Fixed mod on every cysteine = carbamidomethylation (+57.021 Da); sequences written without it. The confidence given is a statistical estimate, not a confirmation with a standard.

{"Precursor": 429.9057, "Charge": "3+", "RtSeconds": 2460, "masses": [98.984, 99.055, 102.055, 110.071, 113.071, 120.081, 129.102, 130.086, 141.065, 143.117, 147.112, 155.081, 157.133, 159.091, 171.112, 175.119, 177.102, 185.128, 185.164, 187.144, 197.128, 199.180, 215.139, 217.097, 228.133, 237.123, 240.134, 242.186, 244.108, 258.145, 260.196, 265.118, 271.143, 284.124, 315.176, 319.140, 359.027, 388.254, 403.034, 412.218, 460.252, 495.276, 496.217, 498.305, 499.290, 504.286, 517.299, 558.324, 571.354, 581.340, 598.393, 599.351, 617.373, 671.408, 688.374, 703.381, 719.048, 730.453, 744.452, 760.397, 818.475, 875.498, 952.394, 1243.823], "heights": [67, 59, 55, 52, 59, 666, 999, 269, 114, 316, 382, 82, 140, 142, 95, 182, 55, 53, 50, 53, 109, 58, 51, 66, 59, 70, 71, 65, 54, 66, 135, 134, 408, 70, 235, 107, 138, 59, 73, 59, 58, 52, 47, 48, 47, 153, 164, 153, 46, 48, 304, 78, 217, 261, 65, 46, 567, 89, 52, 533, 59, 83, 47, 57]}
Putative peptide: NALNGFLKPGEK (98%)
Modifications: none
Molecular formula: C58H94N16O17
Intensity explained: 35%
Cleavages seen: 6 of 11
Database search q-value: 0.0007
Residues whose order the peaks leave open: N1-L3, K8-E11
Interpreted peaks:
  102.055 imm(E)
  120.081 imm(F)
  129.102 y1-H2O
  130.086 y1-NH3
  147.112 y1
  258.145 y2-H2O
  284.124 int PGE
  319.140 int NGF
  412.218 y4-H2O
  495.276 y9 2+
  558.324 y5
  671.408 y6
  818.475 y7
  875.498 y8
Probably mixed in: VGWEQLK [z=2] - y2 260.196, y3 388.254, y4 517.299, y5 703.381, y6 760.397

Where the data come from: Species sampled: Schistosoma mansoni. The sample: material: esophageal fragment of adult worm; time: adult, 45 days after mouse infection. Peptides were generated by digestion with trypsin. Acquired on Q Exactive HF.